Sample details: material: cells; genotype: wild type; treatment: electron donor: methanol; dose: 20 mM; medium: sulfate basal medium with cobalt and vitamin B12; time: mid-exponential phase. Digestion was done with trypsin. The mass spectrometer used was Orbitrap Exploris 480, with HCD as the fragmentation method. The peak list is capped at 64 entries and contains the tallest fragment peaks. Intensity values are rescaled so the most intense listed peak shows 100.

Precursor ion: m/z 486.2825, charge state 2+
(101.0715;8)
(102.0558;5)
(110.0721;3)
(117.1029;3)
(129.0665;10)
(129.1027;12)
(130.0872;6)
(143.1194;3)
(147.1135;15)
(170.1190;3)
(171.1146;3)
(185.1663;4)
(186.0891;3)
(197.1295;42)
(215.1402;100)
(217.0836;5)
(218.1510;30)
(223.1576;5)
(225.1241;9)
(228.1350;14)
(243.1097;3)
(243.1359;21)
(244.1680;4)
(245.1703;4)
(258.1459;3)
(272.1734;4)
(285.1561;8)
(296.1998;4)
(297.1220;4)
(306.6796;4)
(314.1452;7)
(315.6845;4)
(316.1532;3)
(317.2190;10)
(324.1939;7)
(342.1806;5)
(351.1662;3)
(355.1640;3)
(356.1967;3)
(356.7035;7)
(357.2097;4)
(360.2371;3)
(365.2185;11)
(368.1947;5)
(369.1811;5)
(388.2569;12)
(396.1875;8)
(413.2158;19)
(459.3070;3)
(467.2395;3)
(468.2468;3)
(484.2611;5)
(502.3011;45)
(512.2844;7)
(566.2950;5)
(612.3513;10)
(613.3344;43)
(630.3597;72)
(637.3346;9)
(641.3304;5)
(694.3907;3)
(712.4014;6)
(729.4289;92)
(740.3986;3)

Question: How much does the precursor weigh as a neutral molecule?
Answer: Mass (neutral) 970.550 Da, computed as (m/z − 1.00728) × 2.

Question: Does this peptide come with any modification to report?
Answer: The answer is no.

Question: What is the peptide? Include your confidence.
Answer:
* EIVQNAVAK [almost certain]

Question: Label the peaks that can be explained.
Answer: 215.1402 [a2], 729.4289 [y7], 630.3597 [y6], 502.3011 [y5], 613.3344 [y6-17], 218.1510 [y2], 243.1359 [b2], 413.2158 [int VQNA], 147.1135 [y1], 228.1350 [int VQ], 388.2569 [y4], 129.1027 [y1-18], 365.2185 [y7^2+], 317.2190 [y3], 225.1241 [b2-18], 637.3346 [b6-18], 101.0715 [imm. Q], 285.1561 [int NAV], 314.1452 [int QNA], 356.7035 [y7-17^2+], 324.1939 [b3-18], 130.0872 [y1-17], 712.4014 [y7-17], 566.2950 [b5-18], 342.1806 [int VQN], 102.0558 [a1], 315.6845 [y6^2+], 186.0891 [int NA], 243.1097 [int QN], 356.1967 [int NAVA], 143.1194 [int AV-28], 171.1146 [int AV]

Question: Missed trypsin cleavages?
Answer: None.

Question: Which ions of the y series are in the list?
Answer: y1, y2, y3, y4, y5, y6 and y7.

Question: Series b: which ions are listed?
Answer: b2.